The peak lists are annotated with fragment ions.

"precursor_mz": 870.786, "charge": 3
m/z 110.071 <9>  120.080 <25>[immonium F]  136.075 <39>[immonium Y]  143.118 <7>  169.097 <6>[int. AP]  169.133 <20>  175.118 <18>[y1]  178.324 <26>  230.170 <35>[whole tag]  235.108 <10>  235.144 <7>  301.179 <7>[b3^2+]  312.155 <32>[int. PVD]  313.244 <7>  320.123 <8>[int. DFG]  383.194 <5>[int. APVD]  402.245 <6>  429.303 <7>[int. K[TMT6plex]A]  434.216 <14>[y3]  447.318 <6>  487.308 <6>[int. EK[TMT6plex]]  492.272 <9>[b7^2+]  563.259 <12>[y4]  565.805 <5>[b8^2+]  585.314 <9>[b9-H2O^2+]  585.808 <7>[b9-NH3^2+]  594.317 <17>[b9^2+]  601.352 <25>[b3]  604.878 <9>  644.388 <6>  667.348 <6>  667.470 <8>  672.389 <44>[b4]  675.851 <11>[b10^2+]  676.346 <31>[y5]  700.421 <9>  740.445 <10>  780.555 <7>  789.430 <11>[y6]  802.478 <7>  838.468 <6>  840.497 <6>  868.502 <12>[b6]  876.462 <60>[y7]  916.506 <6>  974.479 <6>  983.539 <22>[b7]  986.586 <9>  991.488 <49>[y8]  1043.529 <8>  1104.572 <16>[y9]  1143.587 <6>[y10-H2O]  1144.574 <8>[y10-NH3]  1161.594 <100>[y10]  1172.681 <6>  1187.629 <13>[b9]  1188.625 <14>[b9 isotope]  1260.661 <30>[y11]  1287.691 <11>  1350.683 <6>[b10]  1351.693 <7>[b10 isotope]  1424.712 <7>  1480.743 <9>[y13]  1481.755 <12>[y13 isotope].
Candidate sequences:
* NEK[TMT6plex]APVDFGYVGIDSILEQMR: 99%
Modified residues: a TMT 6/10/11-plex tag on K3
Formula: C113[13C]4H185N28[15N]O36S
Monoisotopic mass: 2609.3362 Da
Matched intensity: 77%
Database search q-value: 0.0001
From protein: Septin-9 (SEPTIN9, Q9UHD8)
Observed mass: 2609.336 Da
Stretches of unproven order: N1-K3, P5-V6, Q19-M20

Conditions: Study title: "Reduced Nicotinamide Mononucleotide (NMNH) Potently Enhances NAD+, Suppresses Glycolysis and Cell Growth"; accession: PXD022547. Sample organism: Homo sapiens. Proteins extracted in 8 M urea, reduced, alkylated, trypsin digested 14 h, TMT sixplex labelled, pooled, desalted, HPLC fractionated; nano-LC-MS/MS on Orbitrap Fusion Lumos in data-dependent acquisition. Sample details: material: cultured cells. Enzyme used for proteolysis: trypsin. Recorded with HCD fragmentation (instrument: Orbitrap Fusion Lumos).